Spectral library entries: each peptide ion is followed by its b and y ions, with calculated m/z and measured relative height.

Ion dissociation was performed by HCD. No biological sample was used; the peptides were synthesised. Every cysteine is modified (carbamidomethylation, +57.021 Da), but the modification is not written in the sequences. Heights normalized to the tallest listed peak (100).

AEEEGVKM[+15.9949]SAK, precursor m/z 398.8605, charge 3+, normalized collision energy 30
147.113	100	y1
201.087	78	b2
218.150	24	y2
290.660	11	y5^2
305.182	23	y3
368.705	58	y7^2
433.226	27	y8^2
452.217	34	y4
497.747	72	y9^2
524.734	24	b10^2
562.269	76	y10^2
580.312	76	y5
679.381	11	y6
736.402	62	y7
865.445	22	y8

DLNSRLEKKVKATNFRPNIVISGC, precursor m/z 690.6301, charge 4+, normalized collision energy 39
179.048	100	y1
229.118	17	b2
236.070	19	y2
323.102	8	y3
542.809	3	b9^2
592.343	10	b10^2
689.351	7	y12^2
704.727	4	b18^3
742.422	6	b19^3
775.445	3	b20^3
828.421	4	b7
956.516	5	b8
1056.587	3	b18^2
1377.694	3	y12

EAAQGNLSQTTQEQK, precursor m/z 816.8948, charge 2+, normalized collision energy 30
147.113	25	y1
201.087	32	b2
272.124	12	b3
275.171	32	y2
400.183	16	b4
404.214	23	y3
532.273	33	y4
571.247	14	b6
633.320	48	y5
684.331	17	b7
734.368	37	y6
862.427	17	y7
949.458	100	y8
1062.543	17	y9
1176.585	20	y10
1233.607	38	y11

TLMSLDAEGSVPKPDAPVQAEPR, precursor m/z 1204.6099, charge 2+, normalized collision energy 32
175.119	6	y1
215.139	12	b2
272.172	26	y2
346.180	5	b3
401.214	4	y3
433.212	5	b4
472.251	3	y4
600.310	6	y5
652.852	7	y12^2
661.323	7	b6
732.360	4	b7
774.412	3	y15^2
796.431	16	y7
861.402	7	b8
867.468	54	y8
874.452	11	y17^2
918.424	6	b9
931.966	3	y18^2
1032.024	7	y20^2
1079.548	50	y10
1097.544	7	y21^2
1207.643	6	y11
1304.696	100	y12
1403.764	8	y13
1490.796	4	y14
1547.818	13	y15
1862.924	3	y18

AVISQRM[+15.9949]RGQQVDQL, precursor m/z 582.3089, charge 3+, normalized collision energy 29
132.102	19	y1
171.113	13	b2
260.160	4	y2
284.197	2	b3
375.187	2	y3
479.766	1	b8^2
508.277	1	b9^2
572.306	5	b10^2
636.336	35	b11^2
685.870	39	b12^2
687.849	1	y11^2
731.365	6	y12^2
743.383	100	b13^2
787.907	14	y13^2
807.412	56	b14^2

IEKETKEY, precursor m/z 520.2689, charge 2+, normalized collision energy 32
182.081	36	y1
243.134	44	b2
311.124	3	y2
371.229	4	b3
399.206	57	y6^2
429.732	17	b7^2
439.219	19	y3
463.727	24	y7^2
500.271	14	b4
540.266	27	y4
601.319	7	b5
669.309	38	y5
729.414	7	b6
797.404	100	y6
858.457	8	b7
926.447	46	y7

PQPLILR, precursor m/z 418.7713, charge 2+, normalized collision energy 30
175.119	5	y1
226.119	25	b2
288.203	3	y2
306.216	5	y5^2
401.287	4	y3
514.371	4	y4
611.424	100	y5
739.482	5	y6

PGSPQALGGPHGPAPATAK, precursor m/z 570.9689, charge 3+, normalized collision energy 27
147.113	9	y1
155.081	30	b2
218.150	6	y2
242.114	57	b3
319.198	3	y3
328.192	1	y7^2
339.166	1	b4
356.703	1	y8^2
425.233	1	y9^2
467.225	4	b5
473.759	4	y10^2
487.287	7	y5
500.254	13	b11^2
502.270	5	y11^2
528.765	11	b12^2
530.780	19	y12^2
538.262	4	b6
587.322	13	y13^2
612.810	5	b14^2
622.841	21	y14^2
651.346	4	b7
655.377	11	y7
686.870	10	y15^2
712.399	13	y8
735.397	100	y16^2
747.378	4	b17^2
765.389	3	b9
778.913	28	y17^2
782.897	5	b18^2
807.423	48	y18^2
849.458	2	y9
946.510	1	y10
999.501	1	b11
1003.532	1	y11
1060.553	4	y12
1173.637	1	y13
1224.612	1	b14
1244.675	1	y14

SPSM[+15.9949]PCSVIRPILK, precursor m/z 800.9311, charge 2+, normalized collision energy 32
147.113	9	y1
185.092	13	b2
260.197	7	y2
272.124	16	b3
419.159	26	b4
470.334	11	y4
543.329	2	y9^2
566.268	2	b10^2
591.855	26	y10^2
614.794	1	b11^2
626.435	10	y5
665.373	8	y11^2
671.336	5	b12^2
676.243	1	b6
708.889	7	y12^2
727.878	5	b13^2
739.519	11	y6
757.415	11	y13^2
838.587	6	y7
925.619	13	y8
975.427	1	b9
1085.650	9	y9
1131.529	3	b10
1182.703	100	y10
1329.738	2	y11
1341.665	3	b12
1416.770	5	y12